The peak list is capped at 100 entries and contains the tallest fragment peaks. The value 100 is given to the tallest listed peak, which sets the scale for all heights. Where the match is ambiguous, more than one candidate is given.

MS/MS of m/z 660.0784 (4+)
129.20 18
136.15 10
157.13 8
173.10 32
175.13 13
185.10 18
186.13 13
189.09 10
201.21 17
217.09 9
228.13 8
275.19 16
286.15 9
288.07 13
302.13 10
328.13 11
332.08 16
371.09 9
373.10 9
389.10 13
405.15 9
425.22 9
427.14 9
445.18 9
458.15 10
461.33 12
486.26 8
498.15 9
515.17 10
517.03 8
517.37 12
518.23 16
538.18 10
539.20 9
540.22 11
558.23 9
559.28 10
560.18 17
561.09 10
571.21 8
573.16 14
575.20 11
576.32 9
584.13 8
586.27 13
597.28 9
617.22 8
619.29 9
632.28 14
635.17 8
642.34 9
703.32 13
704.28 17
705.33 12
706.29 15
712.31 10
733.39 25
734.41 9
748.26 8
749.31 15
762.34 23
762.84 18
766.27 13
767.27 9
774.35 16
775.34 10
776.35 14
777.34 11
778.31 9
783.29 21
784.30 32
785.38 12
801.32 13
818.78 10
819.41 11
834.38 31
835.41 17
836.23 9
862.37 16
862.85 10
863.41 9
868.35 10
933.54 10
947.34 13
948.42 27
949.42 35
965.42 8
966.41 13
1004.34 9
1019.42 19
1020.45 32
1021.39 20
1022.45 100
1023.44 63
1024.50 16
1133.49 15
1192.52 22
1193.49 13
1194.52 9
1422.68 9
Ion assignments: 275.19 y2 +KK | 517.37 y4 +EI | 632.28 y5 +D | 733.39 y6 +T | 834.38 y7 +T | 965.42 y8 +M | 1022.45 y9 +G | 1192.52 y11 +GI | 1422.68 y13 +DN(deam) | 712.31 y13^2 | 762.34 y14^2 +T | 818.78 y15^2 +I | 862.37 y16^2 +S | 586.27 b5 | 801.32 b7 +QS | 948.42 y8-NH3 | 783.29 b7-H2O | 784.30 b7-NH3 | 558.23 a5 or b10^2 | 734.41 y6 isotope | 785.38 b7-NH3 isotope | 835.41 y7 isotope | 1023.44 y9 isotope | 1193.49 y11 isotope
Assignment: IDKDNQSISITDN(deam)GIGMTTDEIKK (0.70)

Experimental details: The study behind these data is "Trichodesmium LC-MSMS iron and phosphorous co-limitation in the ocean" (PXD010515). Sample: Trichodesmium erythraeum IMS101. Sample conditions: strain: IMS101. Protein cleavage by trypsin. MS instrument: Orbitrap Fusion. Low-resolution MS/MS; allow 0.5 m/z on fragment masses.